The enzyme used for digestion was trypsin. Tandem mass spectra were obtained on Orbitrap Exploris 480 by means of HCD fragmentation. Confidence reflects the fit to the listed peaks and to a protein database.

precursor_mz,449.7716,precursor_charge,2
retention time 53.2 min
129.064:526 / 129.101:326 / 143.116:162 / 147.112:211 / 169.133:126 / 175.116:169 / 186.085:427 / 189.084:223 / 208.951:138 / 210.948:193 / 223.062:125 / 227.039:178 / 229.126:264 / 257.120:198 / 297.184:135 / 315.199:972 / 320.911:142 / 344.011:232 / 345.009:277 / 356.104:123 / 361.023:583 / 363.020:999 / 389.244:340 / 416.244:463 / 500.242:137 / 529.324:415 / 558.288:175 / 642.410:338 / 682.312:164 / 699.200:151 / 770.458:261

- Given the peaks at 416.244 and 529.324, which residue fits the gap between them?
  A residue mass of 113.084, that of leucine or isoleucine (L/I), matches the observed gap of 113.080.

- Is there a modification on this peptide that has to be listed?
  Nope.

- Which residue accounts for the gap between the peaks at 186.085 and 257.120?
  The separation is 71.035, consistent with alanine (A) at residue mass 71.037.

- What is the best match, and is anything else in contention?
  GAGALITPAK (0.99)

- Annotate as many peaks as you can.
  129.064 -> b2 | 129.101 -> y1-H2O | 147.112 -> y1 | 186.085 -> b3 | 229.126 -> a4 | 257.120 -> b4 | 315.199 -> y3 | 416.244 -> y4 | 529.324 -> y5 | 642.410 -> y6 | 770.458 -> y8